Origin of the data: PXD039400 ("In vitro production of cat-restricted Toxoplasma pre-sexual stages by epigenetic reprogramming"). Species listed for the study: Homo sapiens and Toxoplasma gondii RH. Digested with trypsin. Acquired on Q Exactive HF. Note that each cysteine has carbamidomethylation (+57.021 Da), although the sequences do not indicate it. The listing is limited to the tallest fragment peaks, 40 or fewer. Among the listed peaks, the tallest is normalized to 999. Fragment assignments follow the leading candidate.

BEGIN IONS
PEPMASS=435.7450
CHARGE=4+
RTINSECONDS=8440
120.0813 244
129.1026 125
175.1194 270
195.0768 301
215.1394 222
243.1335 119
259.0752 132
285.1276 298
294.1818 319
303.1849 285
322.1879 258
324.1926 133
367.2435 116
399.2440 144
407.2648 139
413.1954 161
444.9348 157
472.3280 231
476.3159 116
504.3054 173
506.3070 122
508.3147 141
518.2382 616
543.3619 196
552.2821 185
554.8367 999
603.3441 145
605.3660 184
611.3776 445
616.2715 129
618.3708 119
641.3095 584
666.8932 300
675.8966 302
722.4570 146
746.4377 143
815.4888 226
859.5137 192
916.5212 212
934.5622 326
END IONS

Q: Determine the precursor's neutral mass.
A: (m/z − 1.00728) × 4 = 1738.951 Da.

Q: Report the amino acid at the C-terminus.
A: The residue is lysine (K).

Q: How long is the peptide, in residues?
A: It has 14 residues.

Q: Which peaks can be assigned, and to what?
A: y_2 at 294.1818 | y_3 at 407.2648 | y_4 at 508.3147 | y_5 at 605.3660 | y_5++ at 303.1849 | y_8++ at 506.3070 | y_9++ at 554.8367 | y_10++ at 611.3776 | y_11++ at 675.8966 | y_1-H2O at 129.1026 | y_11-H2O++ at 666.8932 | b_2-H2O at 259.0752 | internal PLR at 367.2435 | internal PLRH at 504.3054 | immonium F at 120.0813

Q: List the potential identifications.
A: EM[+15.9949]IELPLRHPTLFK
ID confidence: confident, 99%
Alternative assignments: none